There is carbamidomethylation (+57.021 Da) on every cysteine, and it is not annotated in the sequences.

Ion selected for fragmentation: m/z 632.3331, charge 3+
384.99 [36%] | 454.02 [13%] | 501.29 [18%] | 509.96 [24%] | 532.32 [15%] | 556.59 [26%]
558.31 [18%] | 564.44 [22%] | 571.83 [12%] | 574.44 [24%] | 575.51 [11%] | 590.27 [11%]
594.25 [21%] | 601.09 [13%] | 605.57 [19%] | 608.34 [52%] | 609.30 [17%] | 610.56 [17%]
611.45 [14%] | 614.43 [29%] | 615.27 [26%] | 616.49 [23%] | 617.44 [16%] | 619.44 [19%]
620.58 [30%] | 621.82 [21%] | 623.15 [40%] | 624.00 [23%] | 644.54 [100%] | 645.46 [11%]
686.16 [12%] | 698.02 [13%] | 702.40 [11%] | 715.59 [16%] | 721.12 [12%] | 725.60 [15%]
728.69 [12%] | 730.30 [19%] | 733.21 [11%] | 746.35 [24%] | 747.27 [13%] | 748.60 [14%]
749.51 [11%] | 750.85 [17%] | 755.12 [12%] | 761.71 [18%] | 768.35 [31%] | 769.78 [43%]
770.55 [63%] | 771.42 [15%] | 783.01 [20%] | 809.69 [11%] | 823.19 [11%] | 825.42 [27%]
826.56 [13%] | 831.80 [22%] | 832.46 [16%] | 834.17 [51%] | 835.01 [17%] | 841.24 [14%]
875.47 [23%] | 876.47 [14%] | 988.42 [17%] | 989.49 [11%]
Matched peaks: {"y5": 501.29, "y6 +G": 558.31, "y8 +PI": 768.35, "y8++": 384.99, "y9 +G": 825.42, "y13++": 644.54, "b5": 608.34, "b10++": 564.44, "b13++ +PIG": 698.02, "b5-H2O": 590.27, "b5 isotope": 609.30, "y9 isotope": 826.56}
Shortlist:
- TMYVIPFSMGPIGGPLSK (prob. 0.90)
Mods: none | Molecular formula: C88H139N19O23S2 | Monoisotopic mass: 1893.9733 Da | Error: +2.2 ppm | Matched intensity: 26% | Cleavages seen: 5 of 17

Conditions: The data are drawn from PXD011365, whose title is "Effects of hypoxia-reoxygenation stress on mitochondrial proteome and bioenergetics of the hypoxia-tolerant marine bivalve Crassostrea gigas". The sample is from Magallana gigas. Sample conditions: material: gill mitochondria; extract: phosphoprotein-enriched mitochondrial proteins. The peptides result from digestion with trypsin. Fragment ions were generated by CID. MS2 resolution: low (0.5 m/z tolerance).